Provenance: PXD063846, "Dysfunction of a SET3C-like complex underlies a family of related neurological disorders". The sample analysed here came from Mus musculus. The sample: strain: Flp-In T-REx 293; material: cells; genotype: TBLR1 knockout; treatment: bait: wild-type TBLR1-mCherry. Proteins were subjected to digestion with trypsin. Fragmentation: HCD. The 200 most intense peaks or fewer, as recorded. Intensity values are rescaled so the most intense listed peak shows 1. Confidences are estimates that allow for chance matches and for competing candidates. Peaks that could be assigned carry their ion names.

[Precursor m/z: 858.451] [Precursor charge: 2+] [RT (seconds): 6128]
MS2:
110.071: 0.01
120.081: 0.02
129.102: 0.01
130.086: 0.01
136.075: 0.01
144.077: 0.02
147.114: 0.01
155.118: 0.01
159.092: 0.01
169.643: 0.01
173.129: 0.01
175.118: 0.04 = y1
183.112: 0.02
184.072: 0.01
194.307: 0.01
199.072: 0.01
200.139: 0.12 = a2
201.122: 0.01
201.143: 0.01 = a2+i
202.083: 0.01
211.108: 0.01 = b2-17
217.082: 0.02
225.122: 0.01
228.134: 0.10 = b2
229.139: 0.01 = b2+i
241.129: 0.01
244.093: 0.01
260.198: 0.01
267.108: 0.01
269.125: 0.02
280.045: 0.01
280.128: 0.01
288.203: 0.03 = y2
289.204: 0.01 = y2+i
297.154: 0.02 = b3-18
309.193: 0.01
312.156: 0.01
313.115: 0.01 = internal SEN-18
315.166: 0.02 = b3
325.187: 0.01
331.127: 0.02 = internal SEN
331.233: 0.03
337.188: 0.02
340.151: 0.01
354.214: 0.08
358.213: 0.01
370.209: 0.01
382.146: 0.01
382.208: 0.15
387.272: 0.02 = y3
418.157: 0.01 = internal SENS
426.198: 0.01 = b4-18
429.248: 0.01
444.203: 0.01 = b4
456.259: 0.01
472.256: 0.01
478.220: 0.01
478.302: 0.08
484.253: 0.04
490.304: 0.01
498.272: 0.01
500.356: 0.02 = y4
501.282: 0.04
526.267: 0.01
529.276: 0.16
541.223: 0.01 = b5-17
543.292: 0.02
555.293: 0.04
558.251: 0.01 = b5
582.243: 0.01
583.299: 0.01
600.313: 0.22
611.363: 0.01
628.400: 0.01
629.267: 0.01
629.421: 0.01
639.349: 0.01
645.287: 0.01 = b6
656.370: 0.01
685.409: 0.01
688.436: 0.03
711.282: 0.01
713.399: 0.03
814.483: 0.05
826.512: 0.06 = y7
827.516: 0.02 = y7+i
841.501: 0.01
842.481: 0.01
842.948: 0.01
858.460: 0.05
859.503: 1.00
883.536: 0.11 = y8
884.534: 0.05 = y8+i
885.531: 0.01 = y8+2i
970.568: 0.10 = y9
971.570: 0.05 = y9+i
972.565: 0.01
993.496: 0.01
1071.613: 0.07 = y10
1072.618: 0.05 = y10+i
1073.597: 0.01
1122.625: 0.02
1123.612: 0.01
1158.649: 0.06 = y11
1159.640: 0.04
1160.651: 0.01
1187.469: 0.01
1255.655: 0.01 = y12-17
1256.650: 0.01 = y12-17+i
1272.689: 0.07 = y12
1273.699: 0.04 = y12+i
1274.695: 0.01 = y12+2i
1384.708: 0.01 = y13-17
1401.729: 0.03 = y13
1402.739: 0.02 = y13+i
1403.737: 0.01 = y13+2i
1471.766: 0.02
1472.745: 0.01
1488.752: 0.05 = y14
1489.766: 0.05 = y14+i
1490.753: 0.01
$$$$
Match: NLSENSTSGPTQLVLR (99%)
Mods: none | Chemical formula: C71H122N22O27 | Calculated mass: 1714.8850 Da | Cleavages seen: 12 of 15 | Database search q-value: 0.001 | Taxon: Mus musculus | Stretches of unproven order: N1-L2, P10-Q12